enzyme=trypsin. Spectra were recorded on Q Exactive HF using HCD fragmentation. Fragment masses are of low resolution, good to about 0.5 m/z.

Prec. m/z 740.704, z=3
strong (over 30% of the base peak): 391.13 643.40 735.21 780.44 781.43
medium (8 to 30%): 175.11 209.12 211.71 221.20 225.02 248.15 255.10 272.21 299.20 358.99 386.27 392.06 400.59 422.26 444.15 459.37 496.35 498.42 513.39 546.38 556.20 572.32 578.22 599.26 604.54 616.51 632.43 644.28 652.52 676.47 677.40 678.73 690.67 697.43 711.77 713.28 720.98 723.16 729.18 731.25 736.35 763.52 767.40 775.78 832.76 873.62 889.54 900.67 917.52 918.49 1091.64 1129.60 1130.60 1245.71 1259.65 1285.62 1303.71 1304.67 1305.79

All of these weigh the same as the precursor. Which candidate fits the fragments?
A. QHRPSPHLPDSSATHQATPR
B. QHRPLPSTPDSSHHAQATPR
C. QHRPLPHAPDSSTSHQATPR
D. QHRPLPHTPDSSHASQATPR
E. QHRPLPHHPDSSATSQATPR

Choice B, QHRPLPSTPDSSHHAQATPR. The b and y ions that match come to 7 for A, 19 for B, 10 for C, 10 for D and 13 for E.

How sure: confident, 99%
Ion assignments: 175.11 = y1, 211.71 = b3^2, 248.15 = b2-H2O, 272.21 = y2, 391.13 = y7^2, 422.26 = b3, 444.15 = y4, 459.37 = b8^2 or y8^2, 546.38 = y10^2, 572.32 = y5, 632.43 = b5, 643.40 = y6, 644.28 = y6 isotope, 652.52 = y12^2 or b12^2, 720.98 = b13^2, 780.44 = y7, 917.52 = y8 or b8, 1091.64 = y10, 1129.60 = b10, 1130.60 = b10 isotope, 1285.62 = b12-H2O or y12-H2O, 1303.71 = b12 or y12